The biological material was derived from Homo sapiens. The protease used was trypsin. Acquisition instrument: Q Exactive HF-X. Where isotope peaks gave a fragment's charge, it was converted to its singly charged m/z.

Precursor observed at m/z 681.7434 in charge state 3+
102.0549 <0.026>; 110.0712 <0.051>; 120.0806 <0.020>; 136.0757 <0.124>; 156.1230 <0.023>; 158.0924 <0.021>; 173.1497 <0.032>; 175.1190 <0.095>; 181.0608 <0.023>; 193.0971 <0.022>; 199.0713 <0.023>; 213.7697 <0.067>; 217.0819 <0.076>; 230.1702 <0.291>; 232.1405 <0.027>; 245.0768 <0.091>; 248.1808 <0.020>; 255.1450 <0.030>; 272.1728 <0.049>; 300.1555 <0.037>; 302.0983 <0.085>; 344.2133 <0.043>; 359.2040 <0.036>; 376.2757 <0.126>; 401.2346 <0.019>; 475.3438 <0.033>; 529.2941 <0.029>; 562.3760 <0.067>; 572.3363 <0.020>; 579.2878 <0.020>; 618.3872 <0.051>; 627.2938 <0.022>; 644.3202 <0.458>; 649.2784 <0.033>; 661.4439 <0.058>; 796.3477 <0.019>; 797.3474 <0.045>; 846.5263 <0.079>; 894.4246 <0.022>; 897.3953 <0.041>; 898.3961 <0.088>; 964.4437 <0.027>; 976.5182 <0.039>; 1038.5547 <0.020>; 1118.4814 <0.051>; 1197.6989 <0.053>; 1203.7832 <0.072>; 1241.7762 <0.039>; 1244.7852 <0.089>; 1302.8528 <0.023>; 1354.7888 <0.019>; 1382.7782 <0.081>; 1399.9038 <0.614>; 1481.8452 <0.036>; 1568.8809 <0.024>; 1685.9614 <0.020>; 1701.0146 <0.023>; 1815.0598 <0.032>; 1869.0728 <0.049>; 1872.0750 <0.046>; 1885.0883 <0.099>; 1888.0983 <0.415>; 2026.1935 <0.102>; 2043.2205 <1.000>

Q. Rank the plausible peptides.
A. (tmt)-NGQDPVK(tmt)GQVSVK(tmt)
Assignment confidence: 0.99

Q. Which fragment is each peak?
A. 376.2757 y1; 475.3438 y2; 562.3760 y3; 661.4439 y4; 846.5263 y6; 1203.7832 y7; 1302.8528 y8; 1399.9038 y9; 344.2133 b1; 401.2346 b2; 529.2941 b3; 644.3202 b4; 1197.6989 b7; 1382.7782 b9; 1481.8452 b10; 1568.8809 b11; 627.2938 b4-NH3; 1354.7888 a9; 2043.2205 p; 230.1702 cleaved tag